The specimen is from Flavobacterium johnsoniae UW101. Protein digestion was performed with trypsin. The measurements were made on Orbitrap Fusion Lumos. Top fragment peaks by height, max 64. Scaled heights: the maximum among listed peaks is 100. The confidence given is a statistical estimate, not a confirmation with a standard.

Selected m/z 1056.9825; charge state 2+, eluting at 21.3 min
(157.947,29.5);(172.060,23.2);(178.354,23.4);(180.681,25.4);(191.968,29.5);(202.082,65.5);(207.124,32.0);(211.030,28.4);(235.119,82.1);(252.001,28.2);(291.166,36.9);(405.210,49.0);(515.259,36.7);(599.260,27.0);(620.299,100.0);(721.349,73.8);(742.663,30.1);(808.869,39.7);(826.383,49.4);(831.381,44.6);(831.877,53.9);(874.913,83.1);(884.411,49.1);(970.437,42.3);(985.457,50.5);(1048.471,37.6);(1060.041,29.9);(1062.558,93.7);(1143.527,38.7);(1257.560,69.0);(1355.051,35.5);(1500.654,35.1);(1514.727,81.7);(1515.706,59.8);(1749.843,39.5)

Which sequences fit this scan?
SNYPHGTVNSATYTSQNGSK (confidence 99%)

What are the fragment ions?
* 202.082 = b2
* 207.124 = internal-PH-CO
* 235.119 = internal-PH
* 291.166 = y3
* 405.210 = y4
* 515.259 = y5-H2O
* 599.260 = b5
* 620.299 = y6
* 721.349 = y7
* 826.383 = y16^2
* 874.913 = y17^2
* 884.411 = y8
* 970.437 = b9
* 985.457 = y9
* 1048.471 = precursor-NH3^2
* 1143.527 = y11
* 1257.560 = y12

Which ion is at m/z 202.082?
Identity of m/z 202.082: b2 - the first 2 residues (SN), charge 1+.

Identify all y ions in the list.
y3, y4, y6, y7, y8, y9, y11, y12, y16 and y17.

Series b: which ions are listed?
b2, b5 and b9.

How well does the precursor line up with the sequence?
The deviation from the calculated m/z of 1056.9827 is -0.2 ppm.